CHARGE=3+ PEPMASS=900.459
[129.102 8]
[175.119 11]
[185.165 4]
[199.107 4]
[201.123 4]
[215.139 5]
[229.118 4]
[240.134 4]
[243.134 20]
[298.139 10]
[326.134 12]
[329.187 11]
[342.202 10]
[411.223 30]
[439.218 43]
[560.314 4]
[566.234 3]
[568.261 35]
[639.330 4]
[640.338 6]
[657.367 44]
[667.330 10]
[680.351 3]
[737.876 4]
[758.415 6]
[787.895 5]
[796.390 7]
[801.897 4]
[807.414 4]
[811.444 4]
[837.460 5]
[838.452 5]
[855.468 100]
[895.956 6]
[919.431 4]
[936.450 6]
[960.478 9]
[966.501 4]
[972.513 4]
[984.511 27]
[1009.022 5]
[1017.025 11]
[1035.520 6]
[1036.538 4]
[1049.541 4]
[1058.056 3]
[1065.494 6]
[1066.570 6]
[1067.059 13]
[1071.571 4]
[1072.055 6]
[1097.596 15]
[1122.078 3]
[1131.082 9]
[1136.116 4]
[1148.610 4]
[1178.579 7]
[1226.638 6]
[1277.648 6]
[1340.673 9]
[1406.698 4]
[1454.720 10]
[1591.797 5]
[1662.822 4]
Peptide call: [Gln->pyro-Glu]-QDVIEVIEKAHNNELEPTPGNTLR
Reliability: 0.99
Alternative assignments: none
Calculated monoisotopic mass: 2698.3562 Da; Share of listed intensity explained: 78%; From protein: DNA-directed RNA polymerase II subunit RPB1 (POLR2A, P24928); Species: Homo sapiens; Observed mass: 2698.355 Da; Order taken from the database: Q1-V3, G20-L23
Peak annotations:
- y_1, 175.119
- y_5, 560.314
- y_6, 657.367
- y_6++, 329.187
- y_7, 758.415
- y_8, 855.468
- y_9, 984.511
- y_10, 1097.596
- y_11, 1226.638
- y_12, 1340.673
- y_13, 1454.720
- y_14++, 796.390
- y_15, 1662.822
- y_16++, 895.956
- y_17++, 960.478
- y_18++, 1017.025
- y_20++, 1131.082
- b_3, 326.134
- b_4, 439.218
- b_5, 568.261
- b_6, 667.330
- b_12++, 680.351
- b_14++, 801.897
- y_6-NH3, 640.338
- y_8-H2O, 837.460
- y_9-H2O, 966.501
- y_20-H2O++, 1122.078
- a_3, 298.139
- a_4, 411.223
- a_6, 639.330
- PT internal, 199.107
- EV-CO internal, 201.123
- TL internal, 215.139
- EV internal, 229.118
- IE internal, 243.134
- VIE internal, 342.202

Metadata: Origin (species): Homo sapiens. Experimental condition: clinical group: histologically normal; time: fetal; material: ovary; extract: basic reversed-phase peptide fractionation; method: basic reversed-phase fractionation, LTQ Orbitrap Elite; fraction: 07. Protein cleavage by trypsin. Spectra were acquired by HCD fragmentation.